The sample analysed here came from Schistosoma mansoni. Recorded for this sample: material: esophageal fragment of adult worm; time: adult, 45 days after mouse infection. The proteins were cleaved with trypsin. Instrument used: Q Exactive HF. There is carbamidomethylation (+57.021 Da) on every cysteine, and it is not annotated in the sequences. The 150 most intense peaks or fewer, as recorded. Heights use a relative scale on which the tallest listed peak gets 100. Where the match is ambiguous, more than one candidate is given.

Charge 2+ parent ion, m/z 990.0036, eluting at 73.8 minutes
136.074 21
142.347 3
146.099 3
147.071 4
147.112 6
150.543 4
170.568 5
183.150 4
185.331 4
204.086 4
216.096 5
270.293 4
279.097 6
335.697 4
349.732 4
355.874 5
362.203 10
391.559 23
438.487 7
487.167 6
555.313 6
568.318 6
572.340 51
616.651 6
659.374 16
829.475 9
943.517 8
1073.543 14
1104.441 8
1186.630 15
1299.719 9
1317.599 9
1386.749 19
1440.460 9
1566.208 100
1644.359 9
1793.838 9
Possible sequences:
#1 YDNSLSILEN(+0.98)GLSPLTNK - about even
Neutral mass: 1977.993 Da
Assigned peaks: 147.112 (y1) | 362.203 (y3) | 572.340 (y5) | 659.374 (y6) | 829.475 (y8) | 1073.543 (y10) | 1186.630 (y11) | 1299.719 (y12) | 1386.749 (y13) | 279.097 (b2) | 555.313 (y5-NH3) | 216.096 (internal TN) | 136.074 (Y immonium)